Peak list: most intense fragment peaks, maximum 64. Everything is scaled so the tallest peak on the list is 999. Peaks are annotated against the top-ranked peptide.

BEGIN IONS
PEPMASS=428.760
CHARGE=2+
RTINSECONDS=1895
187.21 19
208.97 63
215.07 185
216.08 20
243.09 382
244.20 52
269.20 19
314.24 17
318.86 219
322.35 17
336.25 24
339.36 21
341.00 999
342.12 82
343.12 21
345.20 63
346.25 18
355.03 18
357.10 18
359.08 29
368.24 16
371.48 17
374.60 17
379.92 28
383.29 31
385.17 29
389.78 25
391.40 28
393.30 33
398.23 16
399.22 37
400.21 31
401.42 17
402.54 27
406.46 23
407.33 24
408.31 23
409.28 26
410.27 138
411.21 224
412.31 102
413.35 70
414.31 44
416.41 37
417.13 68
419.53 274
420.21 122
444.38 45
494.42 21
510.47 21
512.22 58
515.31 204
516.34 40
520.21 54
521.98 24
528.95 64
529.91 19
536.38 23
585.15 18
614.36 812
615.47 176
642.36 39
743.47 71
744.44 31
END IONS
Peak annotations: 244.20 [y2], 345.20 [y3], 515.31 [y5], 614.36 [y6], 743.47 [y7], 243.09 [b2], 512.22 [b5], 215.07 [a2], 419.53 [parent-H2O^2], 516.34 [y5 iso1], 615.47 [y6 iso1], 744.44 [y7 iso1]
Suggested sequence: IEVAVTPK
Conf.: 99%
Modified residues: none
Matched intensity: 42%
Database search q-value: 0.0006

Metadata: Origin (species): Clostridioides difficile 050-P50-2011. The enzyme used for digestion was trypsin. Acquired on LTQ Orbitrap Elite with CID. Fragments were measured at unit resolution, so match them within 0.5 m/z.